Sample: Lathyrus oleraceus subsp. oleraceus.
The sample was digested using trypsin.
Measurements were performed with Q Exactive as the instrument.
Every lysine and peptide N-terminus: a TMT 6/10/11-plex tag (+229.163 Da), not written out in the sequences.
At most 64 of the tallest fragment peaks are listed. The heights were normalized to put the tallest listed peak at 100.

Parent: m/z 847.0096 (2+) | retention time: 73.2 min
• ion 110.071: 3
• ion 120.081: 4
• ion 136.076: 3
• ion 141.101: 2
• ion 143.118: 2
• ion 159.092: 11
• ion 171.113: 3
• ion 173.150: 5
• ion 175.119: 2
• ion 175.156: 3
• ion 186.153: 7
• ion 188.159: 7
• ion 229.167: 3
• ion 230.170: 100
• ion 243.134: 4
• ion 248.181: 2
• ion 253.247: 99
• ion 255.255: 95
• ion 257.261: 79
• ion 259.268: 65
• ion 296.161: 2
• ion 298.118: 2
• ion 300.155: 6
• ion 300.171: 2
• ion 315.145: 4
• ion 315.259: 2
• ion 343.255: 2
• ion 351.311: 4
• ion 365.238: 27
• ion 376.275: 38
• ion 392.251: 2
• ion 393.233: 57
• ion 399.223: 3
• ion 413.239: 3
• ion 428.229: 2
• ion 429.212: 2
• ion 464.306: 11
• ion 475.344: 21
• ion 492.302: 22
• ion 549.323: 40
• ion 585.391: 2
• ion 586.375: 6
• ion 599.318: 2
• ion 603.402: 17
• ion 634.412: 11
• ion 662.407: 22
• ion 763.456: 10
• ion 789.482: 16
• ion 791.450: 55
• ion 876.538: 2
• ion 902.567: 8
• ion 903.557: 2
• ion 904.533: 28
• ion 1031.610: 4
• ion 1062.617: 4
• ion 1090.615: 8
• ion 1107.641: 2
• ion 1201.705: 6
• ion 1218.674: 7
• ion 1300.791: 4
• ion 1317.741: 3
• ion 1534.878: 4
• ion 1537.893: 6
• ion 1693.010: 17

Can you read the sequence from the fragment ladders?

The precursor's neutral mass is 1692.005 Da, given m/z 847.0096 and charge 2+.

y series, read from the C-terminus, starting from water plus a proton (19.018):
y1 376.275: +357.257 = K(+229.16)
y2 475.344: +99.069 = V
y3 603.402: +128.058 = Q
y4 789.482: +186.080 = W
y5 902.567: +113.085 = L/I
y6 1031.610: +129.043 = E
y8 1201.705: +170.095 = a gap that may be A + V, or G + L/I (this step gives no order)
y9 1300.791: +99.086 = V
Spacing between the final y ion and MH+: 392.22 = Y with the terminal +229.16

Series: b; read from: N-terminus; start: a proton (1.007):
b1 393.233: +392.226 = Y with the terminal +229.16
b2 492.302: +99.069 = V
b3 549.323: +57.021 = G
b4 662.407: +113.084 = L/I
b5 791.450: +129.043 = E
b6 904.533: +113.083 = L/I
b7 1090.615: +186.082 = W
b8 1218.674: +128.059 = Q
b9 1317.741: +99.067 = V
Going from the last b ion to the whole peptide (MH+ minus water): 357.26 = K(+229.16)

The match is YVGIELWQVK (calculated mass 1692.002 Da). Telling L from I takes more than these masses.

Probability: 0.99
Fragment matches: 376.275 y1 +K, 475.344 y2 +V, 603.402 y3 +Q, 789.482 y4 +W, 902.567 y5 +L, 1031.610 y6 +E, 1201.705 y8 +GI, 1300.791 y9 +V, 393.233 b1 +Y, 492.302 b2 +V, 549.323 b3 +G, 662.407 b4 +I, 791.450 b5 +E, 904.533 b6 +L, 1090.615 b7 +W, 1218.674 b8 +Q, 1317.741 b9 +V, 585.391 y3-H2O, 586.375 y3-NH3, 365.238 a1, 464.306 a2, 634.412 a4, 763.456 a5, 876.538 a6, 1062.617 a7, 1693.010 prec, 143.118 int(GI-CO), 171.113 int(GI), 243.134 int(IE), 300.155 int(GIE), 300.171 int(LW), 315.145 int(WQ), 399.223 int(VGIE), 413.239 int(GIEL), 428.229 int(LWQ), 429.212 int(ELW), 136.076 immonium Y, 159.092 immonium W, 230.170 tag ion